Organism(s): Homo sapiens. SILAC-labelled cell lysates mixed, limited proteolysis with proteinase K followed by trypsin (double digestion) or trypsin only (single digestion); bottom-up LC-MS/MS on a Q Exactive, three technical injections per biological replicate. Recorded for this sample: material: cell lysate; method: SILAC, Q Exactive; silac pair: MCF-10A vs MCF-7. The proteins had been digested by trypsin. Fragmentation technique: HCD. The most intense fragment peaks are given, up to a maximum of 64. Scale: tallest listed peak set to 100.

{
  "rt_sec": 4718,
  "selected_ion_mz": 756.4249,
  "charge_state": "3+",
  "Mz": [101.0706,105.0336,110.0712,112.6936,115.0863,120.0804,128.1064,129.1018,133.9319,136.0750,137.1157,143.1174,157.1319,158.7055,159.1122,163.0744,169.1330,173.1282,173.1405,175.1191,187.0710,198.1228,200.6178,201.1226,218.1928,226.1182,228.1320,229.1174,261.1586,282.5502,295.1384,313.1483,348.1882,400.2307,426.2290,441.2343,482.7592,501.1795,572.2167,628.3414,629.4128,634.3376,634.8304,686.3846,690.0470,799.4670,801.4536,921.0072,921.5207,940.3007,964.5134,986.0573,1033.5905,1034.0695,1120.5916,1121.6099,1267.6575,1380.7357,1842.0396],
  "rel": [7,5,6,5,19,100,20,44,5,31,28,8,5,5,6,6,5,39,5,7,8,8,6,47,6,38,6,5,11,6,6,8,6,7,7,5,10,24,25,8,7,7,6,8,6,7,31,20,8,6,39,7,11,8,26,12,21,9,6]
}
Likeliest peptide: VTPQSLFILFGVYGDVQRVK at M+1
Conf.: strong, 90%
Modifications: none; Chemical formula: C107H168N26O28; Theoretical neutral mass: 2265.2521 Da; Matched intensity: 64%; Protein: Polypyrimidine tract-binding protein 1 (PTBP1, P26599); Residues: 375-394
Matched peaks: 629.4128 [y(5)] | 801.4536 [y(7)] | 964.5134 [y(8)] | 482.7592 [y(8)(2+)] | 1120.5916 [y(10)] | 1267.6575 [y(11)] | 634.3376 [y(11)(2+)] | 1380.7357 [y(12)] | 921.0072 [y(16)(2+)] | 1033.5905 [y(18)(2+)] | 201.1226 [b(2)] | 426.2290 [b(4)] | 129.1018 [y(1)-H2O] | 173.1282 [a(2)] | 198.1228 [int(PQ-CO)] | 226.1182 [int(PQ)] | 228.1320 [int(VQ)] | 261.1586 [int(LF)] | 295.1384 [int(PQS-H2O)] | 313.1483 [int(PQS)] | 348.1882 [int(SLF)] | 686.3846 [int(PQSLFI)] | 101.0706 [imm(Q)] | 120.0804 [imm(F)] | 136.0750 [imm(Y)]